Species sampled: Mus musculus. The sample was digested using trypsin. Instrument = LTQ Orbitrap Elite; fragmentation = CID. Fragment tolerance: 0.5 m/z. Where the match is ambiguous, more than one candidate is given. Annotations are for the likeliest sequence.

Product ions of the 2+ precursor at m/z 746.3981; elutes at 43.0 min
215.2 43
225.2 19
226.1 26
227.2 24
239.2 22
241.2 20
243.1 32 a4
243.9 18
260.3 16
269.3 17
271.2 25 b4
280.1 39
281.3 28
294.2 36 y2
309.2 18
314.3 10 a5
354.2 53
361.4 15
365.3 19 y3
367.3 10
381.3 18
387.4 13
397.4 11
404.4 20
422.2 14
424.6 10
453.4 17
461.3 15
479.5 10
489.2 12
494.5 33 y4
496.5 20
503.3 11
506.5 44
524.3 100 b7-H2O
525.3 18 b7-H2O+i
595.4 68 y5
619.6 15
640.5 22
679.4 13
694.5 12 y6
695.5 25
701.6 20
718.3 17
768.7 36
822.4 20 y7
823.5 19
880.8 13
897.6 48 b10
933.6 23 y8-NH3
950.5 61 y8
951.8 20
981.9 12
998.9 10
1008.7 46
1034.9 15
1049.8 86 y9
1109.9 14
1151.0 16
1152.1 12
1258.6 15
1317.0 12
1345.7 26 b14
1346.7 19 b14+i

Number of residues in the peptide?
Residue count: 15.

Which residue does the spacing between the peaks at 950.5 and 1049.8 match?
The interval measures 99.3 and matches valine (V), residue mass 99.1.

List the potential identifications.
VGGGATVQQVTEAFK
Confidence: firm, 99%

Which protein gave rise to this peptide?
Succinate--CoA ligase [ADP-forming] subunit beta, mitochondrial (Sucla2, Q9Z2I9), residues 348 to 362.